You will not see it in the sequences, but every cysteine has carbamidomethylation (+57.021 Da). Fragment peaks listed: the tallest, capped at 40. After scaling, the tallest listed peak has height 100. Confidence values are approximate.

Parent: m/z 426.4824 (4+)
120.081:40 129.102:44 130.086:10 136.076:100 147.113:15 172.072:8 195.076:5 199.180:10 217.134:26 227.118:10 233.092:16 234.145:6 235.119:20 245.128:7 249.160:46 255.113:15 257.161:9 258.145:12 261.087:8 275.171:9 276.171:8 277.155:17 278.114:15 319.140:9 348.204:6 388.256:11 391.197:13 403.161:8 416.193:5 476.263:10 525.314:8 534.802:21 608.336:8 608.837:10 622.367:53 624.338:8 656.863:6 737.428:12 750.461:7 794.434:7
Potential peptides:
1. LYNPFGNFKPHLQK (confidence 0.99)
PTMs: none
Formula: C82H119N21O19
Matched intensity: 84%
Species: Homo sapiens
Precursor neutral mass: 1701.900 Da
Explained peaks: 136.076: Y immonium, 622.367: y5, 249.160: a2, 129.102: y1-H2O, 120.081: F immonium, 217.134: internal PF-CO, 534.802: y9++, 235.119: internal PH, 277.155: b2, 278.114: internal YN, 147.113: y1, 391.197: b3, 258.145: y2-NH3, 388.256: y3, 608.837: y10++ isotope, 130.086: y1-NH3, 476.263: y12+++, 319.140: internal FGN, 257.161: y2-H2O, 275.171: y2, 276.171: internal FK, 608.336: y10++, 525.314: y4, 172.072: internal GN, 750.461: y6, 245.128: internal PF, 656.863: y11++, 348.204: internal PHL, 416.193: internal NPFG

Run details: The sample was sourced from Homo sapiens. Sample details: clinical group: histologically normal; time: adult; material: monocytes; extract: basic reversed-phase peptide fractionation; method: basic reversed-phase fractionation, LTQ Orbitrap Elite; fraction: 06. The fragmentation method was HCD.